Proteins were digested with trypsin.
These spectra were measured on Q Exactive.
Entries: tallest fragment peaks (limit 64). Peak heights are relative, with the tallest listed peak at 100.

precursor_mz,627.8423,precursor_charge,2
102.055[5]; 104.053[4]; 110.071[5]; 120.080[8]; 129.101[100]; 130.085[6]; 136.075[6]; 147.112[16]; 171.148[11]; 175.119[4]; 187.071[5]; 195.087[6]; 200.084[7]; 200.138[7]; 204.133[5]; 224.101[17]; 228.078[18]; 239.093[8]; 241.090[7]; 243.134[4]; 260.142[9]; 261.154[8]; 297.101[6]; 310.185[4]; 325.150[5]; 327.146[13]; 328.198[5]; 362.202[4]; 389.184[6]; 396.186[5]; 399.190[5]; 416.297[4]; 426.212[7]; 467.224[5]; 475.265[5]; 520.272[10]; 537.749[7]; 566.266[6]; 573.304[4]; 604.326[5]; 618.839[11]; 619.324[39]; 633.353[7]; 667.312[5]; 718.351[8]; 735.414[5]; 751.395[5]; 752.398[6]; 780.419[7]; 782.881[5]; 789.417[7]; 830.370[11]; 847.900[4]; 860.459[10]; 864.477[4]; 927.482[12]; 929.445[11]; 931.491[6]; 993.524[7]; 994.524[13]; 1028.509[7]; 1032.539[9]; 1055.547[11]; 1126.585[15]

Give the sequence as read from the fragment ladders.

The 2+ precursor at m/z 627.8423 corresponds to a neutral mass of 1253.670 Da.

y series | from C-terminus | start H2O + H+ (19.018):
y1 147.112: +128.094 = K
y2 261.154: +114.042 = N
y3 362.202: +101.048 = T
y5 520.272: +158.070 = perhaps A + S, or G + T (order unknown)
y6 633.353: +113.081 = L/I
y7 780.419: +147.066 = F
y8 927.482: +147.063 = F
y9 1055.547: +128.065 = Q
y10 1126.585: +71.038 = A
Gap between the last y ion and the whole peptide (MH+): 128.09 = K

Start at 1.007 (a proton) and follow the b series from the N-terminus:
b2 200.138: +199.131 = perhaps A + K (order unknown)
b3 328.198: +128.060 = Q
b4 475.265: +147.067 = F
b6 735.414: +260.149 = perhaps F + L/I (order unknown)
b ion 994.524: +259.110 = perhaps C(+57.02) + V, or M + Q (order unknown)
End of the b ladder to MH+ - H2O: 242.14 = perhaps E + L/I, or K + N (order unknown)

Sequence with mass gaps: KAQFFL[158.070]TNK. Leu and Ile weigh the same, so both are written L.

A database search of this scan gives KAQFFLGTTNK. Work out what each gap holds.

158.070 = GT (calculated 158.069)
The peptide's calculated mass is 1253.677 Da.

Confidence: 0.99
Fragment ions: [(147.11, "y1 +K"), (261.15, "y2 +N"), (362.20, "y3 +T"), (520.27, "y5 +GT"), (633.35, "y6 +L"), (780.42, "y7 +F"), (927.48, "y8 +F"), (1055.55, "y9 +Q"), (1126.59, "y10 +A"), (200.14, "b2 +KA"), (328.20, "b3 +Q"), (475.27, "b4 +F"), (735.41, "b6 +FL"), (994.52, "b9 +GTT"), (129.10, "y1-H2O"), (130.09, "y1-NH3"), (310.19, "b3-H2O"), (604.33, "b5-H2O"), (618.84, "precursor-H2O 2+"), (619.32, "precursor-NH3 2+"), (120.08, "imm. F")]